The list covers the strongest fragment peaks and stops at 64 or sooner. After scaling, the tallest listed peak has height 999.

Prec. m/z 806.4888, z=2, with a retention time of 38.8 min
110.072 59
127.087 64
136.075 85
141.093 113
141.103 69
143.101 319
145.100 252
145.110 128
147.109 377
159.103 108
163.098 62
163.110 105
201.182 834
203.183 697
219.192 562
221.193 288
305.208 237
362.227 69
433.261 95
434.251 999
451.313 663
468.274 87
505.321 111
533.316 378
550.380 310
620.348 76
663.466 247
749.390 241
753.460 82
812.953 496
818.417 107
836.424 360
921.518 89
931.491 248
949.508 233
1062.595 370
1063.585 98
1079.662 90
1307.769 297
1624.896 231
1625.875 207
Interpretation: (+304.21)-EVSESIIVK(+304.21), confident, 99%
Modified residues: an iTRAQ 8-plex tag on the N-terminus and an iTRAQ 8-plex tag on K9
Bonds covered: 8 of 8
Protein: Chymotrypsinogen B (Ctrb1, A0A0V1DVQ0)
Organism: Trichinella pseudospiralis
Neutral mass: 1610.963 Da
Fragment assignments: intact tag at 305.21; b1 at 434.25; y1 at 451.31; a2 at 505.32; b2 at 533.32; y2 at 550.38; b3 at 620.35; y3 at 663.47; b4 at 749.39; b5-H2O at 818.42; b5 at 836.42; b6-H2O at 931.49; b6 at 949.51; b7 at 1062.60; y7 at 1079.66

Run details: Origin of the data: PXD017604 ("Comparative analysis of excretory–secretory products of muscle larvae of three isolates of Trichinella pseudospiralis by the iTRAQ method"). The biological material was derived from Trichinella pseudospiralis. ES proteins digested enzymatically, labelled with iTRAQ (113/117 USA, 114/118 AUS, 115/119 RUS), pooled and fractionated; LC-MS/MS on Q Exactive. Sample details: material: excretory-secretory products of muscle larvae; time: muscle larva stage; isolates mixed: USA, Australia, Russia (2 channels each). Proteolysis: trypsin. These spectra were measured on Q Exactive.